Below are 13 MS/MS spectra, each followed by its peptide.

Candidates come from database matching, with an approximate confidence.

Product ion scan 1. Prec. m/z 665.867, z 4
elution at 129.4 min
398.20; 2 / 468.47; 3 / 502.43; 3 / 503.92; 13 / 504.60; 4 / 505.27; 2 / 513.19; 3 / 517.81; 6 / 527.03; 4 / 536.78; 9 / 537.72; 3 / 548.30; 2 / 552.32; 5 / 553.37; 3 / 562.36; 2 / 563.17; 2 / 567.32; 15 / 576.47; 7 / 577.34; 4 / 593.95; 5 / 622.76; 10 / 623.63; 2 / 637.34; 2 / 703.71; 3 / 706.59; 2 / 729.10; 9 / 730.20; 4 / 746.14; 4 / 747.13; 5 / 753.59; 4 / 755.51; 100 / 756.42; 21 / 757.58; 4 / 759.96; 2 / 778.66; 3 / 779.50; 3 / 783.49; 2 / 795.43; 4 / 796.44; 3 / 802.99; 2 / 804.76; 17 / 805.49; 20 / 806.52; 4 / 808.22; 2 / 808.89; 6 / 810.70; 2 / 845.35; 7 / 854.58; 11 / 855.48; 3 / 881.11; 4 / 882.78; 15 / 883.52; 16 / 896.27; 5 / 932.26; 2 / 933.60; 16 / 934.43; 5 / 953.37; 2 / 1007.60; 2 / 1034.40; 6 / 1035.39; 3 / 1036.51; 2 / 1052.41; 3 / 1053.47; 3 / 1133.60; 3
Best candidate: SK[Label:2H(4)]GEELFTGVVPILVELDGDVNGHK[Label:2H(4)]
ID confidence: high, 90%
Lower-ranked matches: nothing close
Matched intensity: 49% | Backbone bonds with an ion: 6 of 24 | Protein: Green fluorescent protein (GFP, P42212)
Fragment matches: y14+++ (503.92) | b11-H2O++ (567.32) | y18+++ (622.76) | b14-H2O++ (729.10) | y14++ (755.51) | b7 (795.43) | y15++ (804.76) | y8 (845.35) | y16++ (854.58) | y17++ (882.78) | y18++ (933.60) | b9 (953.37)

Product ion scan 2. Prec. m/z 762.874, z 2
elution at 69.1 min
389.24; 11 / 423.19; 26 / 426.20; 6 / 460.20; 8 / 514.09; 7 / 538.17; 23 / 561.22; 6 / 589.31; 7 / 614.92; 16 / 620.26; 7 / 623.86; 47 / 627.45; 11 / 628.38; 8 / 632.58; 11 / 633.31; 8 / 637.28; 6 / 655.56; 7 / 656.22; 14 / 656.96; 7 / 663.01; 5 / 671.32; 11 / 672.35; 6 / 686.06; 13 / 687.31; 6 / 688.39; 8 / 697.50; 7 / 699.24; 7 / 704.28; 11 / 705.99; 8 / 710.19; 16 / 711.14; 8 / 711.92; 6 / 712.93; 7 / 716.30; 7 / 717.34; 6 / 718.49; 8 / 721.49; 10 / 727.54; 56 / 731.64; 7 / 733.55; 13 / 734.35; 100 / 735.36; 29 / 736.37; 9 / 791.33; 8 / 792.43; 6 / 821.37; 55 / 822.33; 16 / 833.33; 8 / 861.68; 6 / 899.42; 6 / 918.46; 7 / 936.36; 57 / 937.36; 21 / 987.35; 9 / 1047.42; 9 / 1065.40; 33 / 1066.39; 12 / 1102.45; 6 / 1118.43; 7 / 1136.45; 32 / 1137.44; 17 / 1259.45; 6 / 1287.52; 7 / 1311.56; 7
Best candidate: LFQAEDSPVDGQGR[Label:13C(6)]
ID confidence: very high, 99%
Lower-ranked matches: nothing close
Matched intensity: 63% | Backbone bonds with an ion: 9 of 13 | Protein: Importin-13 (IPO13, O94829)
Fragment matches: b3 (389.24) | y4 (423.19) | b4 (460.20) | y5 (538.17) | a5 (561.22) | b5 (589.31) | y6-NH3 (620.26) | y12-H2O++ (623.86) | y6 (637.28) | b6 (704.28) | y7-H2O (716.30) | y7 (734.35) | y7 iso1 (735.36) | b7 (791.33) | y8 (821.37) | y8 iso1 (822.33) | y9-H2O (918.46) | y9 (936.36) | y9 iso1 (937.36) | b9 (987.35) | y10-H2O (1047.42) | y10 (1065.40) | y10 iso1 (1066.39) | b10 (1102.45) | y11-H2O (1118.43) | y11 (1136.45) | y11 iso1 (1137.44) | b12 (1287.52)

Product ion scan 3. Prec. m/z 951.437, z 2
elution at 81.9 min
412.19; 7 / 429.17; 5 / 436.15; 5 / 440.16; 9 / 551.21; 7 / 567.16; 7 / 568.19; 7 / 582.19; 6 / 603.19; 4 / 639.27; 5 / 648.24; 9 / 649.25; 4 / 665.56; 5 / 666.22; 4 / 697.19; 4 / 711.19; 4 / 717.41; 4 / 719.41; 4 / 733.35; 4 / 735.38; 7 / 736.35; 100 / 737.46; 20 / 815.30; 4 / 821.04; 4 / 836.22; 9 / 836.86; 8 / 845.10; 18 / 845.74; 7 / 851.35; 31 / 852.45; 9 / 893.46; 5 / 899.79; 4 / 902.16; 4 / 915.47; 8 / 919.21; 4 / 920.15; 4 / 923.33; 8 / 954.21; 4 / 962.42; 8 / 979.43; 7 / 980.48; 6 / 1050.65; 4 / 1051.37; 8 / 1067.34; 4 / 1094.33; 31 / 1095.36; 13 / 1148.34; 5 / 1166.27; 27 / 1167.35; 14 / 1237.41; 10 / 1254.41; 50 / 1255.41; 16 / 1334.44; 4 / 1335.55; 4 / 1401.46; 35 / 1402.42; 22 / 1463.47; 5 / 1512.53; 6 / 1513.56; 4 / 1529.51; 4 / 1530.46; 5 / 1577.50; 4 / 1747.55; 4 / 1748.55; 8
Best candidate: VLC[Carbamidomethyl]QFC[Carbamidomethyl]DQDPAQDAVK[Label:13C(6)15N(2)]
ID confidence: very high, 99%
Lower-ranked matches: nothing close
Matched intensity: 77% | Backbone bonds with an ion: 13 of 15 | Protein: E3 ubiquitin-protein ligase Midline-1 (MID1, O15344)
Fragment matches: y4 (440.16) | y5-NH3 (551.21) | y5 (568.19) | y6 (639.27) | b5 (648.24) | b5 iso1 (649.25) | y7 (736.35) | y7 iso1 (737.46) | y14-H2O++ (836.22) | y14++ (845.10) | y8 (851.35) | y8 iso1 (852.45) | b7 (923.33) | y9-NH3 (962.42) | y9 (979.43) | b8 (1051.37) | y10 (1094.33) | y10 iso1 (1095.36) | b9-H2O (1148.34) | b9 (1166.27) | b9 iso1 (1167.35) | y11-NH3 (1237.41) | y11 (1254.41) | y11 iso1 (1255.41) | b11 (1334.44) | b11 iso1 (1335.55) | y12 (1401.46) | y12 iso1 (1402.42) | y13-NH3 (1512.53) | y13-NH3 iso1 (1513.56) | y13 (1529.51) | b13 (1577.50) | b15 (1747.55)

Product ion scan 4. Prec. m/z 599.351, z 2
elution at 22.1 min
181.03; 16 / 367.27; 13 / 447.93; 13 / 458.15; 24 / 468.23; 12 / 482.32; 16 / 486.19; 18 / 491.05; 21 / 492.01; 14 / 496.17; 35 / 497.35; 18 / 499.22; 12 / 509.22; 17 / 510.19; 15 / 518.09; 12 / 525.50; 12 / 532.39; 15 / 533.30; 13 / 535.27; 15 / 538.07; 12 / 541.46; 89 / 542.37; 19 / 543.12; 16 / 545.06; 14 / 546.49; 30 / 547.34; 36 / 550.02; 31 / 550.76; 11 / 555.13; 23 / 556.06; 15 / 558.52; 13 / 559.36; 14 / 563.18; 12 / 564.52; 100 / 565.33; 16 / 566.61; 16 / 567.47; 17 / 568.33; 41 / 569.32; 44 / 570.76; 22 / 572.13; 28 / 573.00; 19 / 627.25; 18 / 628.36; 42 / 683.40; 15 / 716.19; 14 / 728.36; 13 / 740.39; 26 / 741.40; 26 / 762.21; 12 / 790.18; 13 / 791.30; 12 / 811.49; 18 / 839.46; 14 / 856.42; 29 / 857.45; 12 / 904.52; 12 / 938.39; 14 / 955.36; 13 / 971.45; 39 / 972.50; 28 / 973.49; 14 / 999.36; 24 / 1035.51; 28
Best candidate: R[Label:13C(6)]PVVGQC[Carbamidomethyl]TIR[Label:13C(6)]
ID confidence: high, 90%
Lower-ranked matches: nothing close
Matched intensity: 12% | Backbone bonds with an ion: 8 of 9 | Protein: Dysferlin (DYSF, O75923)
Fragment matches: y1 (181.03) | b4 (458.15) | y4 (555.13) | y5 (683.40) | y6 (740.39) | y7 (839.46) | b8 (904.52) | y8 (938.39) | y9 (1035.51)

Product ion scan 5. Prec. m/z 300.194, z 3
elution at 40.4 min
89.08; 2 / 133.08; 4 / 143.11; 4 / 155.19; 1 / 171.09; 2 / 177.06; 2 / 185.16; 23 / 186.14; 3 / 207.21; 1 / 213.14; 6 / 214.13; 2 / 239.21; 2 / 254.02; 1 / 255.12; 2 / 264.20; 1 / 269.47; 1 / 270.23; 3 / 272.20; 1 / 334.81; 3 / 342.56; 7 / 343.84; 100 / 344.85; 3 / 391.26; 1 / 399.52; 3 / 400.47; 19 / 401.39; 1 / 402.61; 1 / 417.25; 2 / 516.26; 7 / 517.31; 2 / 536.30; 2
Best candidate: VIGIDHIK[Label:2H(4)]
ID confidence: very high, 99%
Lower-ranked matches: nothing close
Matched intensity: 77% | Backbone bonds with an ion: 4 of 7 | Protein: Protein-L-isoaspartate(D-aspartate) O-methyltransferase (PCMT1, P22061)
Fragment matches: a2 (185.16) | b2 (213.14) | b3 (270.23) | y6-H2O++ (334.81) | y6++ (343.84) | y7++ (400.47) | y4 (516.26) | y4 iso1 (517.31)

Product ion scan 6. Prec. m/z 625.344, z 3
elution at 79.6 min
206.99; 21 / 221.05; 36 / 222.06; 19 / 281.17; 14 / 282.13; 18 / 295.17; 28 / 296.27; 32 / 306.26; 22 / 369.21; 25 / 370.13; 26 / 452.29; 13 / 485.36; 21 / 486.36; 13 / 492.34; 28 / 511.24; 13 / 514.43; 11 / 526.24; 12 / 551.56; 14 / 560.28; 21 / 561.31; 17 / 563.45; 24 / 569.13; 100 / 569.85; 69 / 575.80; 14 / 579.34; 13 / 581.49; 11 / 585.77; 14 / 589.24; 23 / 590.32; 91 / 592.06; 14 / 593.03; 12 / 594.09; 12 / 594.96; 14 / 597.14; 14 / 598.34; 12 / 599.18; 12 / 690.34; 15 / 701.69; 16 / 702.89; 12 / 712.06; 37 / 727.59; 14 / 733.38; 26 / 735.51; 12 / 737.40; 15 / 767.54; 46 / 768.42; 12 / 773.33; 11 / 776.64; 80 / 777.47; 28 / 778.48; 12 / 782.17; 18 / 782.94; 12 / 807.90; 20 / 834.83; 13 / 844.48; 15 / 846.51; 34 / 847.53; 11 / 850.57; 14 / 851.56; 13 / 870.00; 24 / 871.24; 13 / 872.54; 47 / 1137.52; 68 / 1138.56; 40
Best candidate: WK[Label:13C(6)15N(2)]EATIPGHLNSYTIK[Label:13C(6)15N(2)]
ID confidence: very high, 99%
Lower-ranked matches: nothing close
Matched intensity: 34% | Backbone bonds with an ion: 8 of 15 | Protein: Fibronectin (FN1, P02751)
Fragment matches: a2 (295.17) | y3 (369.21) | b3 (452.29) | y8++ (492.34) | y10++ (569.13) | y13++ (712.06) | y6 (733.38) | b6 (737.40) | y14++ (776.64) | y15++ (844.48) | y7 (846.51) | y7 iso1 (847.53) | y10 (1137.52) | y10 iso1 (1138.56)

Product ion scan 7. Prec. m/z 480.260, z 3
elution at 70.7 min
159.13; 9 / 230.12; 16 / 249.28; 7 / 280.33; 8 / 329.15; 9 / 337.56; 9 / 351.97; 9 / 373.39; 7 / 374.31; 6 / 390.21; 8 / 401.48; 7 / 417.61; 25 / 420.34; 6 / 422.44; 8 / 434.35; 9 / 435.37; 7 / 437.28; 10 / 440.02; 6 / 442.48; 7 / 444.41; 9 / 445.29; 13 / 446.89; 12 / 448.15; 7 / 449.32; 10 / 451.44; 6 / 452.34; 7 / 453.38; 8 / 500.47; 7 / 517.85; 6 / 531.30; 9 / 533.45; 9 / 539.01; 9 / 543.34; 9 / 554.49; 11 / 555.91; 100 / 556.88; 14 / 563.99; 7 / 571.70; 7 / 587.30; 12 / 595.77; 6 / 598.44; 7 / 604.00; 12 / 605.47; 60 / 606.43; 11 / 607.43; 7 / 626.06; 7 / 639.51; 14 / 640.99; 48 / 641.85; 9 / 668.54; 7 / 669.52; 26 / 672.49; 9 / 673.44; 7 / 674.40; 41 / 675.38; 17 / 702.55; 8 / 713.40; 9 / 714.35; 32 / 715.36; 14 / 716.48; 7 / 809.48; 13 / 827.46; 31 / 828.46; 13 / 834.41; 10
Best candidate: TGAVYLC[Carbamidomethyl]PLTAHK[Label:13C(6)15N(2)]
ID confidence: very high, 99%
Lower-ranked matches: nothing close
Matched intensity: 45% | Backbone bonds with an ion: 7 of 12 | Protein: Integrin alpha-3 (ITGA3, P26006)
Fragment matches: b2 (159.13) | b3 (230.12) | b4 (329.15) | y7++ (417.61) | y12+++ (446.89) | b10++ (539.01) | y9++ (555.91) | b6-H2O (587.30) | y10++ or b6 (605.47) | y11++ (640.99) | y12++ (669.52) | y6 (674.40) | y6 iso1 (675.38) | y7 (834.41)

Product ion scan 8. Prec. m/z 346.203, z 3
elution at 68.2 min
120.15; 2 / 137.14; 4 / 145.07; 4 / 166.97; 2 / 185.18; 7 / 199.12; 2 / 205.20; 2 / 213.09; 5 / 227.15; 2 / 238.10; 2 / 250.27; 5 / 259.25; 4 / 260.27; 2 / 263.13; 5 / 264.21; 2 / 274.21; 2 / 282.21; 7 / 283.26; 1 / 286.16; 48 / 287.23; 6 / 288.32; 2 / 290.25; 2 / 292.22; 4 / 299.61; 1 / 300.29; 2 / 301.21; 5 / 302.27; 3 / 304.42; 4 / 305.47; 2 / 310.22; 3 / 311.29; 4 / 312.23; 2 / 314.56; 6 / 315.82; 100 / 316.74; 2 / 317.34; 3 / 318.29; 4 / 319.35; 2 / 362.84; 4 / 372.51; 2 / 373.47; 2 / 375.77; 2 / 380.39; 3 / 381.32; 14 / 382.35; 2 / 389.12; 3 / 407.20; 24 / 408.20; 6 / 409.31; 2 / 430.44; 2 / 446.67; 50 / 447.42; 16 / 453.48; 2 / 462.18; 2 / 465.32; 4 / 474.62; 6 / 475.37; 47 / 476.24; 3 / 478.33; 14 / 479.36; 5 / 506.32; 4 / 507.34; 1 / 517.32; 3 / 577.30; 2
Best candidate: SGFDIK[Label:13C(6)15N(2)]VPR[Label:13C(6)15N(4)]
ID confidence: very high, 99%
Lower-ranked matches: nothing close
Matched intensity: 56% | Backbone bonds with an ion: 8 of 8 | Protein: Cytoplasmic FMR1-interacting protein 1 (CYFIP1, Q7L576)
Fragment matches: b2 (145.07) | y1 (185.18) | y4++ (259.25) | y2 (282.21) | b3 (292.22) | y5++ (315.82) | y3 (381.32) | y3 iso1 (382.35) | b4 (407.20) | b4 iso1 (408.20) | y7++ (446.67) | y8++ (475.37) | y4 (517.32)

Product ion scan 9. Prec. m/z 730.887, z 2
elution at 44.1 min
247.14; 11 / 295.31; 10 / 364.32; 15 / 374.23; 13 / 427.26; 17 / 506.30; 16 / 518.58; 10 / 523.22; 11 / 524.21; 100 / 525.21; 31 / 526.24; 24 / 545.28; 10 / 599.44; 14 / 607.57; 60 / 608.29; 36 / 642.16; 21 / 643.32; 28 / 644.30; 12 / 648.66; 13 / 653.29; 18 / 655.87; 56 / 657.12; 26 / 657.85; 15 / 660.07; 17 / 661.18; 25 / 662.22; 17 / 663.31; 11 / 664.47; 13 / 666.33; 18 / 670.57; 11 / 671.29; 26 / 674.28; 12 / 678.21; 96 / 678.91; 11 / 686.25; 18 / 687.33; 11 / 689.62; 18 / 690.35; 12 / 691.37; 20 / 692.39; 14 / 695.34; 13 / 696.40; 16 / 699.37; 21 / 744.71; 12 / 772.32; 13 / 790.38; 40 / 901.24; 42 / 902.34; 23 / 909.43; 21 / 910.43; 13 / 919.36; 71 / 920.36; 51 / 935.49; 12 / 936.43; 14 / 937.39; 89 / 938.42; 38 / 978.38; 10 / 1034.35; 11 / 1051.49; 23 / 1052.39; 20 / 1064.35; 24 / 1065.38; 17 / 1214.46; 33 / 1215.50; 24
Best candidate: FVYK[Label:2H(4)]EEHPFEK[Label:2H(4)]
ID confidence: very high, 99%
Lower-ranked matches: nothing close
Matched intensity: 50% | Backbone bonds with an ion: 8 of 10 | Protein: Gamma-aminobutyric acid receptor-associated protein (GABARAP, O95166)
Fragment matches: b2 (247.14) | y3 (427.26) | y4 (524.21) | y4 iso1 (525.21) | y9++ (607.57) | y5-H2O or a5 (643.32) | b5-H2O (653.29) | b10++ (655.87) | y5 (661.18) | b5 (671.29) | y6-H2O or a6 (772.32) | y6 (790.38) | a7 (909.43) | y7 (919.36) | y7 iso1 (920.36) | b7 (937.39) | b7 iso1 (938.42) | b8 (1034.35) | y8 (1051.49) | y9 (1214.46) | y9 iso1 (1215.50)

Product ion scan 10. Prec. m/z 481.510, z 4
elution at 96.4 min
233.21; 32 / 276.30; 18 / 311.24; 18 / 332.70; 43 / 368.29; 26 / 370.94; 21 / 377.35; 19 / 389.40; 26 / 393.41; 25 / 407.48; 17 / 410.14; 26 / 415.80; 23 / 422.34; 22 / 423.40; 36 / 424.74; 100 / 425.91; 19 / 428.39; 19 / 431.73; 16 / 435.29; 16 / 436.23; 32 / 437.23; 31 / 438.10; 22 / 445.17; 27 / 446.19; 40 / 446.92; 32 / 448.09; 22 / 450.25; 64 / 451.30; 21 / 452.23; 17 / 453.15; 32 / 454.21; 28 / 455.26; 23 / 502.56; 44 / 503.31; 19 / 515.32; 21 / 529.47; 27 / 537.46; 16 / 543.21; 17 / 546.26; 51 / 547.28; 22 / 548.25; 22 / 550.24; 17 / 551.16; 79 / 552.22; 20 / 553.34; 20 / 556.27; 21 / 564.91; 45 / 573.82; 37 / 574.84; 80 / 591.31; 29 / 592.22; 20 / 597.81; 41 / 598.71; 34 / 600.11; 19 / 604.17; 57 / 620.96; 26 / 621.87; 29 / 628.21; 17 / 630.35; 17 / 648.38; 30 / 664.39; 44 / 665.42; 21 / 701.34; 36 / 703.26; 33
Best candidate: IFHTEFGSGVAILTGAHR[Label:13C(6)15N(4)]
ID confidence: very high, 99%
Lower-ranked matches: nothing close
Matched intensity: 31% | Backbone bonds with an ion: 9 of 17 | Protein: Vacuolar protein sorting-associated protein 16 homolog (VPS16, Q9H269)
Fragment matches: a2 (233.21) | y3 (393.41) | y4 (450.25) | y4 iso1 (451.30) | y11++ (546.26) | y5 (551.16) | y5 iso1 (552.22) | b11++ (573.82) | y12++ (574.84) | y17+++ (604.17) | b5 (628.21) | b12++ (630.35) | y13++ (648.38) | y6 (664.39) | y6 iso1 (665.42)

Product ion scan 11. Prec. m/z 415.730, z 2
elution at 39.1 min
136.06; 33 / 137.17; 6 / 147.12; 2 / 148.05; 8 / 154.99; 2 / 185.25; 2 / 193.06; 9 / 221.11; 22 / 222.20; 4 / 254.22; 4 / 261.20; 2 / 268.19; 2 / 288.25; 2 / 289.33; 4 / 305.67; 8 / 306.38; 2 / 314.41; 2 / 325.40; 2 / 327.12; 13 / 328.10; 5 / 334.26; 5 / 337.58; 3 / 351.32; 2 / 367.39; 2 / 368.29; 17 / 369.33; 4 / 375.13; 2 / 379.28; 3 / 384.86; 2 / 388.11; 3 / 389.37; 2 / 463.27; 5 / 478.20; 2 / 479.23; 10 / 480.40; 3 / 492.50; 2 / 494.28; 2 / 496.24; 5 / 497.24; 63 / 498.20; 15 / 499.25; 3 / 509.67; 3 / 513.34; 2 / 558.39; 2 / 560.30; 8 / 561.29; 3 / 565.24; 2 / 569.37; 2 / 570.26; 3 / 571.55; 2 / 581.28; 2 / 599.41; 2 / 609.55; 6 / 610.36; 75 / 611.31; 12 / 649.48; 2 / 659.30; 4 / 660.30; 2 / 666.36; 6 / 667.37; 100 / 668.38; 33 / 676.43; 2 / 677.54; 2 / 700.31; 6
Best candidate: YGIENVK[Label:13C(6)15N(2)]
ID confidence: very high, 99%
Lower-ranked matches: nothing close
Matched intensity: 69% | Backbone bonds with an ion: 5 of 6 | Protein: Glutathione reductase, mitochondrial (GSR, P00390)
Fragment matches: a2 (193.06) | b2 (221.11) | y2 (254.22) | y3-NH3 (351.32) | y3 (368.29) | y3 iso1 (369.33) | b4 (463.27) | y4-H2O (479.23) | y4-H2O iso1 (480.40) | y4 (497.24) | y4 iso1 (498.20) | b5-NH3 (560.30) | b5-NH3 iso1 (561.29) | y5 (610.36) | y5 iso1 (611.31) | y6-H2O (649.48) | b6-NH3 (659.30) | b6-NH3 iso1 (660.30) | y6 (667.37) | y6 iso1 (668.38)

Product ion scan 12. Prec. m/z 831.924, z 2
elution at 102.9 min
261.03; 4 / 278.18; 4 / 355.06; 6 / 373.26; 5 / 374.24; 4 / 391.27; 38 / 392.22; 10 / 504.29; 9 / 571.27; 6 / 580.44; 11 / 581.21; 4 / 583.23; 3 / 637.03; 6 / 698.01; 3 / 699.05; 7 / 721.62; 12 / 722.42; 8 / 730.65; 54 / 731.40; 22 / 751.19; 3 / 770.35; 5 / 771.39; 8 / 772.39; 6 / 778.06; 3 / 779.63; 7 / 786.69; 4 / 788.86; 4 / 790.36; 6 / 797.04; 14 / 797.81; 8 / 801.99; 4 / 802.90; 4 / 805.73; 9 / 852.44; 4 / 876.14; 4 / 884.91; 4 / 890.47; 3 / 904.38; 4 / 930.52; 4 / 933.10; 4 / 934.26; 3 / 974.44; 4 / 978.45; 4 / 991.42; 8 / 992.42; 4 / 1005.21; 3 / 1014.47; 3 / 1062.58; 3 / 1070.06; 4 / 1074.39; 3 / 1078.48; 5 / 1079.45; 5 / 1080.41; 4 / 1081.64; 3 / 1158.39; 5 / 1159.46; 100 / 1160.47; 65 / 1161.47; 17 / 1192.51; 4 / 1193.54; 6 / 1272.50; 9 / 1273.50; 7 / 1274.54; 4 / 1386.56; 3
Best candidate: NYLLPAGYSLEEQR[Label:13C(6)15N(4)]
ID confidence: very high, 99%
Lower-ranked matches: nothing close
Matched intensity: 50% | Backbone bonds with an ion: 7 of 13 | Protein: TP53-binding protein 1 (TP53BP1, Q12888)
Fragment matches: b2-NH3 (261.03) | b2 (278.18) | b3-H2O (373.26) | b3 (391.27) | b3 iso1 (392.22) | b4 (504.29) | y4 (571.27) | y10++ (580.44) | b5-H2O (583.23) | y6 (771.39) | y8-NH3 (974.44) | y8 (991.42) | y8 iso1 (992.42) | y9 (1062.58) | b10-H2O (1074.39) | y10 (1159.46) | y10 iso1 (1160.47) | y11 (1272.50) | y11 iso1 (1273.50)

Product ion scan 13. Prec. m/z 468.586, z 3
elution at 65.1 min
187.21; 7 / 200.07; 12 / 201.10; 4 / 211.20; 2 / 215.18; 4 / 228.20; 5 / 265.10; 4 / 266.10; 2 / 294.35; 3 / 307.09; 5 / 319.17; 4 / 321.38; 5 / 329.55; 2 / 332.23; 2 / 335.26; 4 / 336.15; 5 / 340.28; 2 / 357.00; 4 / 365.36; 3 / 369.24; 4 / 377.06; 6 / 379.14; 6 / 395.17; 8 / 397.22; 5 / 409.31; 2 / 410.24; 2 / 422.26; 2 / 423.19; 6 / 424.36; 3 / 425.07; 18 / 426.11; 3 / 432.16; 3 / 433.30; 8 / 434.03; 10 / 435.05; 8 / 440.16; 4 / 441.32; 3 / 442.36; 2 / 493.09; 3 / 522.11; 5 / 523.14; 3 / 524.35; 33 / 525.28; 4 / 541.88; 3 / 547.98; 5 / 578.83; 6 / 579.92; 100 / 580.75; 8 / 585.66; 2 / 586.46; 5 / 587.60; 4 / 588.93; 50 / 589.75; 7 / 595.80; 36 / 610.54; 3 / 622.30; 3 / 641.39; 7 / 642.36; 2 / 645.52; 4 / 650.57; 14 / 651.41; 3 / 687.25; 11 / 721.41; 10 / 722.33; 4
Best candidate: NIEPTHAPFIEK[Label:13C(6)15N(2)]
ID confidence: very high, 99%
Lower-ranked matches: nothing close
Matched intensity: 44% | Backbone bonds with an ion: 4 of 11 | Protein: Microtubule-actin cross-linking factor 1, isoforms 6/7 (MACF1, O94854)
Fragment matches: a2 (200.07) | b2 (228.20) | y3 (397.22) | y7++ or y11-NH3+++ (425.07) | y9++ (524.35) | y10-H2O++ (579.92) | y10++ (588.93) | y5 (641.39) | y5 iso1 (642.36)

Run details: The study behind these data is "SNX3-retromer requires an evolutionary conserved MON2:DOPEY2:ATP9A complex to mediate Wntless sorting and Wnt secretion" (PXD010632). The sample originates from Homo sapiens. Sample conditions: strain: RPE-1; material: cell lysate; extract: GFP nanotrap immunoprecipitation; silac channels: GFP (light), GFP-SNX3 (medium), GFP-SNX12 (heavy). For digestion, trypsin was used. The peptide ions were fragmented by CID; the mass spectrometer was LTQ Orbitrap Velos. Fragment masses are of low resolution, good to about 0.5 m/z.